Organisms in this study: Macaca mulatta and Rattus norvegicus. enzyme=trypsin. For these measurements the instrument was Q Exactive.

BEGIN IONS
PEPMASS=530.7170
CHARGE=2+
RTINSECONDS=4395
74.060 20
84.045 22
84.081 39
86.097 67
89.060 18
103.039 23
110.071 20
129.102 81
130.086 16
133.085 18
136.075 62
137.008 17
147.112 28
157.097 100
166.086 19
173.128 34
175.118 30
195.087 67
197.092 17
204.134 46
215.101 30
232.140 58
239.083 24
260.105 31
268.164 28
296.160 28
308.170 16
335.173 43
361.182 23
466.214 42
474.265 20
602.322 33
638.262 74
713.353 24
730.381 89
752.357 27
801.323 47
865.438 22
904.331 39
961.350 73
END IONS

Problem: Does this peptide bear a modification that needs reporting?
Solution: Negative.

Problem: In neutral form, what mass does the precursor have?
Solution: Result 1059.419 Da; calc: (m/z − 1.00728) × 2.

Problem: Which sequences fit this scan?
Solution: VGCYGDMMGK
Probability correct: 99%
Could also be: none close

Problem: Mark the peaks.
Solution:
* 157.097 = b2
* 129.102 = a2
* 638.262 = y6
* 961.350 = y9
* 136.075 = imm(Y)
* 801.323 = y7
* 204.134 = y2
* 335.173 = y3
* 466.214 = y4
* 84.081 = imm(K-NH3)
* 904.331 = y8
* 260.105 = b3
* 147.112 = y1
* 130.086 = y1-NH3

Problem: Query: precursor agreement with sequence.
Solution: Expected m/z 530.7167; deviation +0.6 ppm.

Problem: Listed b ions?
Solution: b2 and b3.